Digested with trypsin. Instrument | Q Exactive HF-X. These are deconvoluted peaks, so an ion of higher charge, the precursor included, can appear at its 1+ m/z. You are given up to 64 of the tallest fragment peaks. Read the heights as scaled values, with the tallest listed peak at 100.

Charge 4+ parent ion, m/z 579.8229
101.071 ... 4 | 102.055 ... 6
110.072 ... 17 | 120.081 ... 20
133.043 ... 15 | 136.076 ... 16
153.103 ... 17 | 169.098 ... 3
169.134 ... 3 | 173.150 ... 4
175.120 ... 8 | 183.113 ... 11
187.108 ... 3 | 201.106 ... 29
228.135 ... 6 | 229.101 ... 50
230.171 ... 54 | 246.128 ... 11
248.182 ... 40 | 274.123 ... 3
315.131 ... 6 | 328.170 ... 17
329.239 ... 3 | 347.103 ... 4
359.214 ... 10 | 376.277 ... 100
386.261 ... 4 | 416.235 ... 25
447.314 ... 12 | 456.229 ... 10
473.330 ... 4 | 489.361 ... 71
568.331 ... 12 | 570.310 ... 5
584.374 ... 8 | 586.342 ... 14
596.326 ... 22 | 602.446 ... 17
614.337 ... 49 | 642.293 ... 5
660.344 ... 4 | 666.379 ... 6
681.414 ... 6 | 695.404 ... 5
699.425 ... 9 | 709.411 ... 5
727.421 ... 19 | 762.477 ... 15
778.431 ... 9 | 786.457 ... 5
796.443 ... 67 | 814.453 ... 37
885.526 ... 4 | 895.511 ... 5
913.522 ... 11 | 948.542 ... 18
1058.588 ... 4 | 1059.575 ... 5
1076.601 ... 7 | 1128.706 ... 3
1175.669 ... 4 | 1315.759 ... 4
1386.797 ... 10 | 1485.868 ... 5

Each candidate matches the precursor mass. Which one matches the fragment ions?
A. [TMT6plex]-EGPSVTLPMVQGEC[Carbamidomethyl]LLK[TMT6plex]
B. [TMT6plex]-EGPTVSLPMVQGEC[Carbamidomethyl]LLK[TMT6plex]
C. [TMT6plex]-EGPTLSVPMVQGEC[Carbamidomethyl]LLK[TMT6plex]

[TMT6plex]-EGPTLSVPMVQGEC[Carbamidomethyl]LLK[TMT6plex], choice C.

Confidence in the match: firm, 99%
Fragment annotation: 101.071 Imm-Q; 102.055 Imm-E; 133.043 Imm-C(cam); 169.098 internal-SV-H2O; 187.108 internal-SV; 201.106 internal-PM-CO; 228.135 internal-VQ; 229.101 internal-PM; 230.171 tag ion; 246.128 internal-C[Carbamidomethyl]L-CO; 274.123 internal-C[Carbamidomethyl]L; 315.131 internal-QGE; 328.170 internal-VPM; 347.103 internal-GEC[Carbamidomethyl]; 359.214 b1; 376.277 y1; 416.235 b2; 456.229 internal-PMVQ; 489.361 y2; 586.342 a4; 596.326 b4-H2O; 602.446 y3; 614.337 b4; 642.293 internal-PMVQGE; 699.425 a5; 709.411 b5-H2O; 727.421 b5; 762.477 y4; 786.457 a6; 796.443 b6-H2O; 814.453 b6; 885.526 a7; 895.511 b7-H2O; 913.522 b7; 948.542 y6; 1058.588 y7-H2O; 1059.575 y7-NH3; 1076.601 y7; 1175.669 y8